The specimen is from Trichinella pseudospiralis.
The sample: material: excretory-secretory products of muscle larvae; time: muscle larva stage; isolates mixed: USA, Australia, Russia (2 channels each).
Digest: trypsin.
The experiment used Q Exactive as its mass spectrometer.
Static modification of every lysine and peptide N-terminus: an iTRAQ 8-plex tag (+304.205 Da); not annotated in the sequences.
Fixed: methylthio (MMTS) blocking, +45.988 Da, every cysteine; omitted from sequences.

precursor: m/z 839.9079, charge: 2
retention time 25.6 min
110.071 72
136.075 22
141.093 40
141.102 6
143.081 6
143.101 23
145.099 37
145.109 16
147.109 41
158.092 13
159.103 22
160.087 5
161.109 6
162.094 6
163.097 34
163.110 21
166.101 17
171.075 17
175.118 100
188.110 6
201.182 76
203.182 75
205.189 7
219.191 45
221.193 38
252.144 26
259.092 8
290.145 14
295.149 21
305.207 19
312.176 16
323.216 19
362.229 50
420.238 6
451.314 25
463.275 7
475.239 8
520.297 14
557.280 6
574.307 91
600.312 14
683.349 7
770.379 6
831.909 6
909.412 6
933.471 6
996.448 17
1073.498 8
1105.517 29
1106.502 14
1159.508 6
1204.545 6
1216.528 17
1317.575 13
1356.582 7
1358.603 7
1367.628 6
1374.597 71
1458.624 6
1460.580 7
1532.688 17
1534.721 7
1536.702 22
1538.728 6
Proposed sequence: GTGYSYGDVYHR
Assignment confidence: confident
Molecular formula: C68[13C]7H107N20[15N]O23; Monoisotopic mass: 1677.8054 Da; Error: -2.5 ppm; Intensity explained: 38%; Cleavages seen: 10 of 11; Residues the ladder does not order: G7-D8
Peak assignments: {"175.118": "y1", "574.307": "y4", "110.071": "imm(H)", "362.229": "b1", "1105.517": "b8", "136.075": "imm(Y)", "295.149": "y2-NH3", "996.448": "y8", "1216.528": "y10", "312.176": "y2", "520.297": "b3", "1317.575": "y11", "158.092": "y1-NH3", "475.239": "y3", "463.275": "b2", "909.412": "y7", "1159.508": "y9", "557.280": "y4-NH3", "1367.628": "b10", "933.471": "b6", "770.379": "b5"}